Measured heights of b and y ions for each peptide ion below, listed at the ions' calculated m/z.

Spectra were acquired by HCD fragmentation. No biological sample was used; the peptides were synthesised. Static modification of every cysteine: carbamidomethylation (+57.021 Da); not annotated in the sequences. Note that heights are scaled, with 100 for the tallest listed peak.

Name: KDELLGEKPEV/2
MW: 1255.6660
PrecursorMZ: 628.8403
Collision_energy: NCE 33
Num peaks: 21
118.086 2 y1
244.129 26 b2
247.129 6 y2
344.182 100 y3
373.172 14 b3
472.277 21 y4
486.256 18 b4
505.779 5 b9^2
570.301 11 b10^2
599.340 22 b5
601.319 3 y5
656.361 4 b6
658.341 31 y6
771.425 20 y7
785.404 17 b7
884.509 6 y8
913.499 19 b8
1010.552 1 b9
1013.551 6 y9
1128.578 10 y10
1139.594 1 b10

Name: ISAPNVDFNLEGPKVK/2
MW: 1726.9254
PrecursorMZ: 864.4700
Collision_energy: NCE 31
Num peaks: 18
147.113 11 y1
201.123 11 b2
246.181 5 y2
471.329 11 y4
528.350 26 y5
623.346 5 y11^2
657.393 11 y6
680.367 9 y12^2
697.352 2 b7
728.893 100 y13^2
764.412 27 y14^2
807.928 6 y15^2
884.520 16 y8
1031.588 28 y9
1146.615 47 y10
1245.684 18 y11
1359.727 10 y12
1456.779 16 y13

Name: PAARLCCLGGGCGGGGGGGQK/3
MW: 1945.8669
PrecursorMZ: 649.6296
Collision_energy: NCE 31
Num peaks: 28
147.113 14 y1
169.097 12 b2
240.134 7 b3
309.154 9 y8^2
396.235 7 b4
415.194 42 b7^2
417.680 25 y10^2
471.736 13 b8^2
500.247 12 b9^2
503.257 7 y6
528.758 13 b10^2
557.268 22 b11^2
560.279 23 y7
617.300 45 y8
637.284 12 b12^2
674.322 100 y9
829.381 20 b7
834.352 21 y10
889.896 12 y19^2
891.374 24 y11
925.414 22 y20^2
942.465 15 b8
948.395 27 y12
999.486 15 b9
1005.417 51 y13
1056.508 8 b10
1113.529 16 b11
1118.501 9 y14

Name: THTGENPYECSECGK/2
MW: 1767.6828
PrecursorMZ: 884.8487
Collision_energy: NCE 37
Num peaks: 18
147.113 6 y1
204.134 12 y2
239.114 100 b2
340.162 18 b3
364.165 30 y3
397.183 2 b4
493.208 8 y4
526.226 7 b5
580.240 15 y5
640.269 12 b6
740.270 24 y6
869.313 13 y7
1029.427 2 b9
1032.376 4 y8
1129.429 24 y9
1243.472 6 y10
1429.536 6 y12
1530.583 6 y13